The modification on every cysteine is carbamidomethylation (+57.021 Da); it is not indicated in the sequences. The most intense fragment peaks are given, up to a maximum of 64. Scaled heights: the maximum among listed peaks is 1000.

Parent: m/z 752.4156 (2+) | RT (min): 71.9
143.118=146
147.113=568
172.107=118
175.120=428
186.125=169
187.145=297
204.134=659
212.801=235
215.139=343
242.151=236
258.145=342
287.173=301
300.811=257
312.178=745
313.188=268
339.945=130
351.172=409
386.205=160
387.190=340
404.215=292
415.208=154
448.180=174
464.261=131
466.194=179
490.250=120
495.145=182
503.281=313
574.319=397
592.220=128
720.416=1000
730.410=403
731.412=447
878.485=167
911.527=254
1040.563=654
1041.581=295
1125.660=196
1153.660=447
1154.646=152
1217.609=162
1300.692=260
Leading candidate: TLGRPTTLAEIM(+15.99)GK - highly likely
Formula: C64H114N18O21S
Calculated mass: 1502.8127 Da
Precursor mass error: +2.6 ppm
Explained intensity: 45%
Cleavages seen: 6 of 13
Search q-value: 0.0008
Residues the ladder does not order: T1-L2, G3-A9
Identified fragments:
147.11,y1
186.13,y2-H2O
187.15,a2
204.13,y2
215.14,b2
287.17,y3-CH4SO
351.17,y3
464.26,y4
720.42,prec-CH4SO++
911.53,b9
1040.56,b10
1125.66,a11
1153.66,b11
1300.69,b12

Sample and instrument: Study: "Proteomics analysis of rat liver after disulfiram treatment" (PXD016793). The sample was prepared from Rattus norvegicus. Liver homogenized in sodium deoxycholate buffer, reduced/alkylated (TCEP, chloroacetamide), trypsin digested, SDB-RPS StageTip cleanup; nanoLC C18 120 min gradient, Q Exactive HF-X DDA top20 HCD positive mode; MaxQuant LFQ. The sample: strain: Sprague-Dawley; material: liver; treatment: disulfiram; dose: 100 mg/kg body weight; medium: standard diet; time: 12 weeks. Proteolysis was carried out with trypsin. Frag. method: HCD.